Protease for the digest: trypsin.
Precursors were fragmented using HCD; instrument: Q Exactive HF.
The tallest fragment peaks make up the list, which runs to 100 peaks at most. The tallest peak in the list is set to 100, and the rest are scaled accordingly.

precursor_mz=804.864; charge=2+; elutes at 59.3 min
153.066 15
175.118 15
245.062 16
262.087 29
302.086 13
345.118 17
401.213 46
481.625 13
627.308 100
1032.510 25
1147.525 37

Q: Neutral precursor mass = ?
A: From (m/z − 1.00728) × 2 we get 1607.713 Da.

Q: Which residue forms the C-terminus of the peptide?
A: Arginine (R)

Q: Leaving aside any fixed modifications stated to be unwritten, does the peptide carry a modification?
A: Yes. What should be reported: oxidation on M1.

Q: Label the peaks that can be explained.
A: y1 = 175.118; b2-NH3 = 245.062; b2 = 262.087; b3-H2O = 345.118; y3 = 401.213; y5 = 627.308; y8 = 1032.510; y9 = 1147.525

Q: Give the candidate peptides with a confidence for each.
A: M[+15.9949]NTVDEYIPEPER
Est. probability: 99%

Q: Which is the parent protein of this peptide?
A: Elongation factor Tu (tuf, Q04N79, Streptococcus pneumoniae), residues 196 to 208.

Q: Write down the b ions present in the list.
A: b2.

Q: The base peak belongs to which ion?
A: m/z 627.308 corresponds to y5, i.e. the last 5 residues (PEPER), charge 1+.